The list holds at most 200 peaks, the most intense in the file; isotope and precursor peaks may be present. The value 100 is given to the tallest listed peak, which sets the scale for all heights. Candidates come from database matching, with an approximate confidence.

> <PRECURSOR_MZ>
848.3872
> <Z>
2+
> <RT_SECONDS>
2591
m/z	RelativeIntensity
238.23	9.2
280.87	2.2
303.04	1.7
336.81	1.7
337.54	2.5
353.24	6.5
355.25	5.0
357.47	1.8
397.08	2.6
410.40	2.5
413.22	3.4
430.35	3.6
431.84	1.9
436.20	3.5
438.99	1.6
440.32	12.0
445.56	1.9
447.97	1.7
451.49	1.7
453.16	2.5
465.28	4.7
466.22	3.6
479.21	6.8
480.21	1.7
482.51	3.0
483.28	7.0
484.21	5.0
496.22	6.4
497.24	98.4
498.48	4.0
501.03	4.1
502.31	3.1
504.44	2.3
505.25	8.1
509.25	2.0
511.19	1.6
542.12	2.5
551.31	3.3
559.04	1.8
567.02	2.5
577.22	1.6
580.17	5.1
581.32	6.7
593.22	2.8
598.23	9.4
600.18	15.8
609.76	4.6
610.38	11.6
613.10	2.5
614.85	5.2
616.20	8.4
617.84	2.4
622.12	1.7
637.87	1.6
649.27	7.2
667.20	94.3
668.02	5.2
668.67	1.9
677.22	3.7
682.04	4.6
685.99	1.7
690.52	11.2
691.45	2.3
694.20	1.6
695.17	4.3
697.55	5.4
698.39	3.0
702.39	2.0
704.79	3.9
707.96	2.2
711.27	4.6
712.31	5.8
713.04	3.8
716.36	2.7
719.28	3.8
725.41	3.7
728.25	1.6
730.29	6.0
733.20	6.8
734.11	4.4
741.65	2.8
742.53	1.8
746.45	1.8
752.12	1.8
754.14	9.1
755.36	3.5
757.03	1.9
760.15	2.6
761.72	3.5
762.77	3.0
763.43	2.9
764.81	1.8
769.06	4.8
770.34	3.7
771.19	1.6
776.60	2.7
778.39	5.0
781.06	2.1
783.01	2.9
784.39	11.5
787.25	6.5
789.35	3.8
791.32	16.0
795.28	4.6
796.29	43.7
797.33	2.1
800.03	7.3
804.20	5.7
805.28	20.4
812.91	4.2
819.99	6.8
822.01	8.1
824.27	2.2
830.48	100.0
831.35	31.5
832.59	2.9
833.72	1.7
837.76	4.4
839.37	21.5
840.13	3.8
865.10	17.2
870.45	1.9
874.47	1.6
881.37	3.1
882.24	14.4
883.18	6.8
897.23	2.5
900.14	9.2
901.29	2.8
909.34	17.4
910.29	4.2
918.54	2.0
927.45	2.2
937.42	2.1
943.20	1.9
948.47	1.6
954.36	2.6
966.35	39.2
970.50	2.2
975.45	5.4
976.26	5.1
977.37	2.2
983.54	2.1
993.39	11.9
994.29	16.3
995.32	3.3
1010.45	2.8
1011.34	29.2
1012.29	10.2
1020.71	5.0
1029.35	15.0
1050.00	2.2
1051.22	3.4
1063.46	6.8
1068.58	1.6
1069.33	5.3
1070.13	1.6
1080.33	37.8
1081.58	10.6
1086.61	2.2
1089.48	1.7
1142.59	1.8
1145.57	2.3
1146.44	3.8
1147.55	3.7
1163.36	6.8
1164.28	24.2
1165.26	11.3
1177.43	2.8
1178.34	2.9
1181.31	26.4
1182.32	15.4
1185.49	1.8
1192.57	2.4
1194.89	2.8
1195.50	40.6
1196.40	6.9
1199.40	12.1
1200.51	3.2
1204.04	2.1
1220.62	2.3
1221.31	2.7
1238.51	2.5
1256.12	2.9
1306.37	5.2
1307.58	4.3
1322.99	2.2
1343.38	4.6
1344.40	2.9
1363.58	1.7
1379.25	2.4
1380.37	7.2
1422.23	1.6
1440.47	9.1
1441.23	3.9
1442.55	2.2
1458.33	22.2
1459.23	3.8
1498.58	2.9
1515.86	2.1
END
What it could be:
1) GGGGSGQDNGLEGLGSDGR(+6.02) (0.99)
Modifications: a heavy SILAC label on R19
Precursor error: +2.8 ppm
Share of listed intensity explained: 44%
Protein match: U1 small nuclear ribonucleoprotein 70 kDa (Snrnp70, Q62376)
Position in protein: 404-422
Stretches of unproven order: G3-Q7, G15-S16, G18-R19
Matched peaks:
* 238.23 = y2
* 497.24 = y5
* 501.03 = b7
* 593.22 = y6-NH3
* 598.23 = y12++ or b8-H2O
* 610.38 = y6
* 616.20 = b8
* 667.20 = y7
* 668.02 = y7 13C
* 787.25 = b10
* 791.32 = y17++
* 796.29 = y8
* 797.33 = y8 13C
* 839.37 = precursor-H2O++
* 882.24 = b11-H2O
* 900.14 = b11
* 901.29 = b11 13C
* 909.34 = y9
* 910.29 = y9 13C
* 966.35 = y10
* 1011.34 = b12-H2O
* 1029.35 = b12
* 1069.33 = b13-NH3
* 1070.13 = b13-NH3 13C
* 1080.33 = y11
* 1177.43 = y12-H2O
* 1181.31 = b14-H2O
* 1182.32 = b14-H2O 13C
* 1195.50 = y12
* 1196.40 = y12 13C
* 1199.40 = b14
* 1200.51 = b14 13C
* 1238.51 = b15-H2O
* 1343.38 = b16
* 1344.40 = b16 13C
* 1440.47 = b17-H2O
* 1498.58 = b18-NH3

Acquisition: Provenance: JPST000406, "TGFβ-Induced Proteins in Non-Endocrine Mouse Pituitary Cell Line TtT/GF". Sample species: Mus musculus. Sample details: strain: TtT/GF; material: cultured cells; silac mix: vehicle (light) and SB431542 TGFβ receptor I inhibitor (heavy); fraction: fraction 1. The proteins were cleaved with trypsin. The peptides were measured on LTQ Orbitrap. Fragment tolerance: 0.5 m/z.